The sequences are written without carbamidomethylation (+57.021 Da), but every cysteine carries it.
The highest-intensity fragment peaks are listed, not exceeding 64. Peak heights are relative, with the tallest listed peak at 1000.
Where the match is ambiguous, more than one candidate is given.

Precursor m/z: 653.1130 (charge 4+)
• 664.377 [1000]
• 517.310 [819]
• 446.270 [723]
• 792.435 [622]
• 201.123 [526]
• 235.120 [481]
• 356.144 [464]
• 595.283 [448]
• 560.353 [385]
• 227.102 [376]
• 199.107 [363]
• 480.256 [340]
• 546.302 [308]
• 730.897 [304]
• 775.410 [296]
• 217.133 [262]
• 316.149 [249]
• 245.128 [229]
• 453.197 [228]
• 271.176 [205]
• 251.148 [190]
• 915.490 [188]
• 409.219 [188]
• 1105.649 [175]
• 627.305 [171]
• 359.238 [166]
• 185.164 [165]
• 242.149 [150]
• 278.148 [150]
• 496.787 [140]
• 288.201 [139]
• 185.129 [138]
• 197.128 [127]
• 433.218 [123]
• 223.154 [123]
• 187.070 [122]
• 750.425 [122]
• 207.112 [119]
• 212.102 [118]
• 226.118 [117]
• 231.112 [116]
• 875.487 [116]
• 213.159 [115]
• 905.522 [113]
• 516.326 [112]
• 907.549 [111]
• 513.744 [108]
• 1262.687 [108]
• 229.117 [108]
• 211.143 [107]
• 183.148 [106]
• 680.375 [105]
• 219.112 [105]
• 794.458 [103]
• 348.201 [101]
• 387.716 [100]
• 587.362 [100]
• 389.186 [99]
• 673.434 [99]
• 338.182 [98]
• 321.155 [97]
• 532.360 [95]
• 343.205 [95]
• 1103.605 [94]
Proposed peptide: TPPHIPLVHLPEEPFLQFASALR (confident)
Molecular formula: C124H189N31O31
Calculated mass: 2608.4166 Da
Precursor error: +2.4 ppm
Share of listed intensity explained: 67%
Bonds covered: 13 of 22
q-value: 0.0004
Observed mass: 2608.423 Da
Order not shown by the fragments: T1-P2, P3-H4, P6-H9, P11-E13, P14-F15, L22-R23
Peaks accounted for:
• 664.377 [1000] y6
• 517.310 [819] y5
• 446.270 [723] y4
• 792.435 [622] y7
• 201.123 [526] ?
• 235.120 [481] int. PH
• 356.144 [464] int. PEE
• 595.283 [448] ?
• 560.353 [385] int. PLVHL
• 227.102 [376] int. PE
• 199.107 [363] b2
• 480.256 [340] ?
• 546.302 [308] b5
• 730.897 [304] b13++
• 775.410 [296] y7-NH3
• 217.133 [262] int. PF-CO
• 316.149 [249] ?
• 245.128 [229] int. PF
• 453.197 [228] int. PEEP
• 271.176 [205] y2-NH3
• 251.148 [190] int. HI
• 915.490 [188] ?
• 409.219 [188] ?
• 1105.649 [175] b10
• 627.305 [171] ?
• 359.238 [166] y3
• 185.164 [165] int. LV-CO
• 242.149 [150] int. LQ
• 278.148 [150] b3-H2O
• 496.787 [140] b9++
• 288.201 [139] y2
• 185.129 [138] int. AL
• 197.128 [127] ?
• 433.218 [123] b4
• 223.154 [123] int. HI-CO
• 187.070 [122] ?
• 750.425 [122] ?
• 207.112 [119] ?
• 212.102 [118] ?
• 226.118 [117] ?
• 231.112 [116] ?
• 875.487 [116] ?
• 213.159 [115] int. LV
• 905.522 [113] y8
• 516.326 [112] ?
• 907.549 [111] ?
• 513.744 [108] ?
• 1262.687 [108] ?
• 229.117 [108] ?
• 211.143 [107] int. IP
• 183.148 [106] int. IP-CO
• 680.375 [105] ?
• 219.112 [105] int. FA
• 794.458 [103] ?
• 348.201 [101] int. PHI
• 387.716 [100] y7-H2O++
• 587.362 [100] ?
• 389.186 [99] ?
• 673.434 [99] ?
• 338.182 [98] ?
• 321.155 [97] ?
• 532.360 [95] ?
• 343.205 [95] ?
• 1103.605 [94] ?

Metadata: The proteins were cleaved with trypsin. How were the ions fragmented? By HCD.